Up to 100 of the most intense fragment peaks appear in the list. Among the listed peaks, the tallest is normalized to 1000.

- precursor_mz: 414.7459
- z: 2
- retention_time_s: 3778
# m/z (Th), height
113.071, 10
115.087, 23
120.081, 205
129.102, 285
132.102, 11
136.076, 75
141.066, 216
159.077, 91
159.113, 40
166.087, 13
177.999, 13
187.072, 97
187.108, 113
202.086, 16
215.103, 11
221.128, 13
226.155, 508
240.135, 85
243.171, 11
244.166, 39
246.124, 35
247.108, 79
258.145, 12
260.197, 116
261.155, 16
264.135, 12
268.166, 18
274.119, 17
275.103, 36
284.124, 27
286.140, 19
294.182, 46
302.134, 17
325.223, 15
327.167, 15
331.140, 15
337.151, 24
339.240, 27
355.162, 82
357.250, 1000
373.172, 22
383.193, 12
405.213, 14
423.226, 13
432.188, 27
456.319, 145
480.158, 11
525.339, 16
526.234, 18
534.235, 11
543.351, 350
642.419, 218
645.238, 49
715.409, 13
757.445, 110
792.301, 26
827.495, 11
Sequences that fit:
- ADVSVPKL (prob. 0.99)
Modifications: none
Precursor error: +2.4 ppm
Organism: Homo sapiens
Residues whose order the peaks leave open: none
Peak assignments: 132.102: y1; 159.077: a2; 159.113: int(VS-CO); 187.072: b2; 187.108: int(VS); 215.103: int(DV); 226.155: int(PK); 243.171: y2-NH3; 258.145: a3; 260.197: y2; 284.124: int(DVS-H2O); 286.140: b3; 302.134: int(DVS); 325.223: int(VPK); 339.240: y3-H2O; 355.162: b4-H2O; 357.250: y3; 373.172: b4; 456.319: y4; 525.339: y5-H2O; 543.351: y5; 642.419: y6; 757.445: y7

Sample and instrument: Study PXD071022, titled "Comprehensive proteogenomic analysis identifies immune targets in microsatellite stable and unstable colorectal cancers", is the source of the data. Taxonomy: Homo sapiens. Sample conditions: material: primary tumor tissue (large intestine); clinical group: colorectal adenocarcinoma; extract: HLA class I peptides (W6/32 immunoprecipitation). No digest: the peptides were measured without adding a protease. What were the spectra measured on? Orbitrap Ascend.